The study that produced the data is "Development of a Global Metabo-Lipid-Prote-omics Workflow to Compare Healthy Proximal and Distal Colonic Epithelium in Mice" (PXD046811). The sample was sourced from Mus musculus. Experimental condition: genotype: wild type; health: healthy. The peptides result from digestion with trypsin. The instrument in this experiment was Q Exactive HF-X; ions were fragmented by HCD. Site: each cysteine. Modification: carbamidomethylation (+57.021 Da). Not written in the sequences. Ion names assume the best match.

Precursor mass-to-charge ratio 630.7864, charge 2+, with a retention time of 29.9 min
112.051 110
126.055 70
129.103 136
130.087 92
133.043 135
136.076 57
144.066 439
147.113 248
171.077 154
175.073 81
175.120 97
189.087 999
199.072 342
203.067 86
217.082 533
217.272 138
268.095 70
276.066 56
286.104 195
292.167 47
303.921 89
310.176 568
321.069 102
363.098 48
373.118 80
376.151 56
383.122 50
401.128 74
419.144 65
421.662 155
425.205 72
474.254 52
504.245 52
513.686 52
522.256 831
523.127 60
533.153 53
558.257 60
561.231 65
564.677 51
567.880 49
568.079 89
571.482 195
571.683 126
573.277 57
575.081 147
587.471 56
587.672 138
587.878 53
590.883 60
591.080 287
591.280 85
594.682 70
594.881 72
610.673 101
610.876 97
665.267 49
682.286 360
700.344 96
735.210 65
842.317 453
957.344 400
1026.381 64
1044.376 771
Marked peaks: 175.120: y1, 474.254: y4, 700.344: y6, 573.277: y10++, 203.067: b2, 561.231: b5, 175.073: a2
Assignment: DSSRDPEPAMR (strong)
Molecular formula: C49H81N17O20S; Precursor mass error: +1.4 ppm; Matched intensity: 5%; Bonds covered: 5 of 10; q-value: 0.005; Source protein: ADP-ribosylation factor GTPase-activating protein 3 (Arfgap3, Q9D8S3); Protein positions: 389-399; Precursor neutral mass: 1259.558 Da; Residues the ladder does not order: S3-D5, P6-E7, P8-M10
Likely co-fragmented peptide: DTSDCCPDYK [z=2] - 147.113: y1, 217.082: b2, 310.176: y2, 419.144: b4, 425.205: y3, 522.256: y4, 842.317: y6, 957.344: y7, 1044.376: y8